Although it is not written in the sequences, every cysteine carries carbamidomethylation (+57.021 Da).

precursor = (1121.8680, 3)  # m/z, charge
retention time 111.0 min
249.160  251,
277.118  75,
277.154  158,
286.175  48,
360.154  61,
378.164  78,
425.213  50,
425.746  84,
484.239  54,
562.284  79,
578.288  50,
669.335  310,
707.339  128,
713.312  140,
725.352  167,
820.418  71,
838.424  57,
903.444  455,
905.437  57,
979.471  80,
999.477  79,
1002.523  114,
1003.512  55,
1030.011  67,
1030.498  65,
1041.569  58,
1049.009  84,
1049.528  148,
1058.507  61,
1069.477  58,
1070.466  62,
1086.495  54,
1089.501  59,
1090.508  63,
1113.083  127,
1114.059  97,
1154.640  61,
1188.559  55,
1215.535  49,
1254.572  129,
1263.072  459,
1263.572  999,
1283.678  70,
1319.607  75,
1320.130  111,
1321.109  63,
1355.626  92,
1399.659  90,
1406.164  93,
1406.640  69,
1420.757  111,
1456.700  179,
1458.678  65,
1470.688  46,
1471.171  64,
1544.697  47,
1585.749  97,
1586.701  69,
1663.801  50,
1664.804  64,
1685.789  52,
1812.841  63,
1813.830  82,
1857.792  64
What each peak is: 1263.572 [y23++], 903.444 [y7+], 669.335 [y5+], 249.160 [a2+], 1456.700 [y13+], 725.352 [b6+], 277.154 [b2+], 1254.572 [y23-H2O++], 707.339 [b6-H2O+], 1002.523 [y8+], 1320.130 [y24++], 1585.749 [y14+], 1406.164 [y26++], 1355.626 [y25++], 1399.659 [y12+], 1813.830 [y16+ iso1], 378.164 [int FET], 277.118 [int FE], 820.418 [b7-H2O+], 1586.701 [b29-NH3++], 1812.841 [y16+], 360.154 [int FET-H2O], 838.424 [b7+], 1188.559 [y10+], 1086.495 [y19++], 484.239 [int PGSLE], 425.213 [y3+], 286.175 [int TAL], 1470.688 [y27++]
Likeliest peptide: YIFETALPGSLEN[+0.9840]DQVEGPNGEVPHPFSYR
Reliability: 0.45
Other candidates: YIFETALPGSLENDQ[+0.9840]VEGPNGEVPHPFSYR - 0.30
The doubt is over which residue is modified.
Measured neutral mass: 3362.582 Da

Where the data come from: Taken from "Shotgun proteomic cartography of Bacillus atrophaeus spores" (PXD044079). Sample source (organism): Bacillus atrophaeus ATCC 9372. The sample: strain: ATCC 9372; material: spores; extract: SDS-PAGE single band, trypsin digest. Peptides were generated by digestion with trypsin. Mass spectrometer used: Q Exactive HF.